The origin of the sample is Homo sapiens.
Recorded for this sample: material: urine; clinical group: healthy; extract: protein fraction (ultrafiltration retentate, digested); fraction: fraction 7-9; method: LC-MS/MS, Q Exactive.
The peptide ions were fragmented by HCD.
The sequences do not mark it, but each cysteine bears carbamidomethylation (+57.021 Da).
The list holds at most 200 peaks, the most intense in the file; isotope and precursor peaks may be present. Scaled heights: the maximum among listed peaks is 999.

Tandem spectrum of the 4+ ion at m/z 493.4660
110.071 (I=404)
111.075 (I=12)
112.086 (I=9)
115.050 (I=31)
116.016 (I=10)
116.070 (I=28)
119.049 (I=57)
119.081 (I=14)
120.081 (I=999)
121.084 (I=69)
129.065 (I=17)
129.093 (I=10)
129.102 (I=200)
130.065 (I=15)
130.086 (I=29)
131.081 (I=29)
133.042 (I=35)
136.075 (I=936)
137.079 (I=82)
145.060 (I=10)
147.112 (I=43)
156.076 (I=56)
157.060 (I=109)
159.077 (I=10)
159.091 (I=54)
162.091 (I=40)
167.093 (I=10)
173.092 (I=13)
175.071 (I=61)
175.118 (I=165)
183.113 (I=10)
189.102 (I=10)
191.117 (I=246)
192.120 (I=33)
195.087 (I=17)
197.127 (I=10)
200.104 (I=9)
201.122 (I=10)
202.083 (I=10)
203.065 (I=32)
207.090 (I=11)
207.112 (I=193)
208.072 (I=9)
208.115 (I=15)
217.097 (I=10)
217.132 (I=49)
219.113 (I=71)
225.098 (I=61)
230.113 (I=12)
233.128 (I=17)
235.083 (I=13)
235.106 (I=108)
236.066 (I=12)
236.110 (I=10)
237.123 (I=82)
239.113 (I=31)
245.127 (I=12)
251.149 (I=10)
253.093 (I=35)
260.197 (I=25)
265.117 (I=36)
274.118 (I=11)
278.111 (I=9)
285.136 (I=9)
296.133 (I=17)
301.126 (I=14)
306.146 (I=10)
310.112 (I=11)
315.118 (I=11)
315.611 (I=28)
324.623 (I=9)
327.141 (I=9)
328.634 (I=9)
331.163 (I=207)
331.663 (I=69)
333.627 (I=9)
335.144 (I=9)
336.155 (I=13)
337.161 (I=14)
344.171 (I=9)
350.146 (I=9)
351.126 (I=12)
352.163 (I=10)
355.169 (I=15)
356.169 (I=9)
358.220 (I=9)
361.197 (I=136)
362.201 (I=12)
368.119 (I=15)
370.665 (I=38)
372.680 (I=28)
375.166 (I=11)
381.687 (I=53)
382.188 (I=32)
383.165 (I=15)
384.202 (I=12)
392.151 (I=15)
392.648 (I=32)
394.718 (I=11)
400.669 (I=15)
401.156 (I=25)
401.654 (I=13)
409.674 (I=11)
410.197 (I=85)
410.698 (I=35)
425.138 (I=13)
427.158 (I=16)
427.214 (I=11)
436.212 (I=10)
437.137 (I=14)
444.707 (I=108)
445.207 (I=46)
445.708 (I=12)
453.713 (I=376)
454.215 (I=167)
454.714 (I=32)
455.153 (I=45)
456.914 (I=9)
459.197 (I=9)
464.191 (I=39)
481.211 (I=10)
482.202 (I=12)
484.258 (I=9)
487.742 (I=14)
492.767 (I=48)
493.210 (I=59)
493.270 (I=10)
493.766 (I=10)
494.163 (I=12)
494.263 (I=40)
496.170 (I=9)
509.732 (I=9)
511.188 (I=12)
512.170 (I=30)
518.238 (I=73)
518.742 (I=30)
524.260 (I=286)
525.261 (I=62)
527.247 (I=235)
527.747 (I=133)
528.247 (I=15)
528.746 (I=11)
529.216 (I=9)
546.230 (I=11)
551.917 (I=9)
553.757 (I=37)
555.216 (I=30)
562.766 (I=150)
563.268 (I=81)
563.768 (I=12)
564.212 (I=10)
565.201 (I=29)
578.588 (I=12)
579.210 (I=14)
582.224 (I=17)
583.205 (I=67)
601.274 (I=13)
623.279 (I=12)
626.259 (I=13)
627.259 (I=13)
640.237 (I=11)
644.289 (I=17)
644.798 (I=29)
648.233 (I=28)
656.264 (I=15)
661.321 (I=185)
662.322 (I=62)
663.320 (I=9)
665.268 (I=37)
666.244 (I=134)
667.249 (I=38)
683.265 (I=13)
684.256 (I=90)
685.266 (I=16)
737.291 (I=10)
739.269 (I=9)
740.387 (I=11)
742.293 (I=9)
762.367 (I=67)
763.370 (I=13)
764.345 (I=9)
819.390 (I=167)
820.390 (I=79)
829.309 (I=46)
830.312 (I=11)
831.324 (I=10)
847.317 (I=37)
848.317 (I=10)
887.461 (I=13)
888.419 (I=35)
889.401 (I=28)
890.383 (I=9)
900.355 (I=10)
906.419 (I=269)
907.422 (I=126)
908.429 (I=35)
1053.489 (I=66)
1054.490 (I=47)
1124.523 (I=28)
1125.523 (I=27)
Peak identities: y1 +R = 175.118, y2 +W = 361.197, y3 +Y = 524.260, y4 +H = 661.321, y4^2+ = 331.163, y5 +T = 762.367, y5^2+ = 381.687, y6 +G = 819.390, y6^2+ = 410.197, y7 +S = 906.419, y7^2+ = 453.713, y8 +F = 1053.489, y8^2+ = 527.247, y9 +A = 1124.523, y9^2+ = 562.766, y14^3+ = 551.917, b2 +SD = 203.065, b4 +N(+0.98)H = 455.153, b5 +G = 512.170, b6 +A = 583.205, b7 +T = 684.256, b8 +Y = 847.317, y2-NH3 = 344.171, y5-H2O^2+ = 372.680, y7-NH3 = 889.401, y7-H2O^2+ = 444.707, y8-H2O^2+ = 518.238, y9-H2O^2+ = 553.757, b4-H2O = 437.137, b6-H2O = 565.201, b7-H2O = 666.244, b7-H2O^2+ = 333.627, b8-H2O = 829.309, a2 = 175.071, a4 = 427.158, a6 = 555.216, a7 = 656.264, GA internal = 129.065, GT-CO internal = 131.081, SG internal = 145.060, GT internal = 159.077, HG-CO internal = 167.093, AT internal = 173.092, AF-CO internal = 191.117, HG internal = 195.087, YA-CO internal = 207.112, AF internal = 219.113, N(+0.98)H-CO internal = 225.098, GAT internal = 230.113, YA internal = 235.106, TY-CO internal = 237.123, TH internal = 239.113, N(+0.98)H internal = 253.093, TY internal = 265.117, GTH internal = 296.133, HY internal = 301.126, AFS internal = 306.146, N(+0.98)HG internal = 310.112, ATY internal = 336.155, YW internal = 350.146, DN(+0.98)H internal = 368.119, SGTH internal = 383.165, DN(+0.98)HG internal = 425.138, GTHY internal = 459.197, H immonium = 110.071, R-NH3 immonium = 112.086, F immonium = 120.081, Y immonium = 136.075, W immonium = 159.091, H immonium 13C = 111.075, F immonium 13C = 121.084, Y immonium 13C = 137.079, AF-CO internal 13C = 192.120, YA-CO internal 13C = 208.115, YA internal 13C = 236.110, y4^2+ 13C = 331.663, y2 13C = 362.201, y5^2+ 13C = 382.188, y6^2+ 13C = 410.698, y7-H2O^2+ 13C = 445.207, y7-H2O^2+ 13C2 = 445.708, y7^2+ 13C = 454.215, y7^2+ 13C2 = 454.714, y8-H2O^2+ 13C = 518.742, y3 13C = 525.261, y8^2+ 13C = 527.747, y8^2+ 13C2 = 528.247, y8^2+ 13C3 = 528.746, y9^2+ 13C = 563.268, y9^2+ 13C2 = 563.768, y4 13C = 662.322, y4 13C2 = 663.320, b7-H2O 13C = 667.249, b7 13C = 685.266, y5 13C = 763.370, y6 13C = 820.390, b8-H2O 13C = 830.312, b8 13C = 848.317, y7 13C = 907.422, y7 13C2 = 908.429, y8 13C = 1054.490, y9 13C = 1125.523
Leading candidate: SDN(+0.98)HGATYAFSGTHYWR (very strong, 99%)
PTMs: deamidation on N3
Formula: C88H115N25O28
Order taken from the database: S1-D2